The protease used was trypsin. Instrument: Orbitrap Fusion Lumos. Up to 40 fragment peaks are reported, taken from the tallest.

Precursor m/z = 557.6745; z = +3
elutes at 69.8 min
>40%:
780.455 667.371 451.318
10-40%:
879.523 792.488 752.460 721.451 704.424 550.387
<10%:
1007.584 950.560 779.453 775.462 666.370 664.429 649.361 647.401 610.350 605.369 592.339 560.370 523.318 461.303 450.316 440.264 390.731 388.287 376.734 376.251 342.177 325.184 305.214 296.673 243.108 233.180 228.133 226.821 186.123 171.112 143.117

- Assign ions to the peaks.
    143.12 int(GI-CO)
  171.11 int(GI)
  228.13 int(VAG)
  243.11 int(AGN)
  305.21 cleaved tag
  342.18 int(VAGN)
  376.25 b1
  451.32 y1
  523.32 b2
  550.39 y2
  592.34 b3-H2O
  610.35 b3
  647.40 y3-NH3
  649.36 b4-H2O
  664.43 y3
  667.37 b4
  704.42 y4-NH3
  721.45 y4
  752.46 a5
  775.46 y5-NH3
  780.46 b5
  792.49 y5
  879.52 b6
  950.56 b7
  1007.58 b8

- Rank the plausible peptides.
  [+304.2071]-AFSGIVAGNVK[+304.2071] [99%]

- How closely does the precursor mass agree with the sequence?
  Error +0.3 ppm vs. calculated m/z 557.6744.

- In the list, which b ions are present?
  b1, b2, b3, b4, b5, b6, b7 and b8.

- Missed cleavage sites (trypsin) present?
  It has none.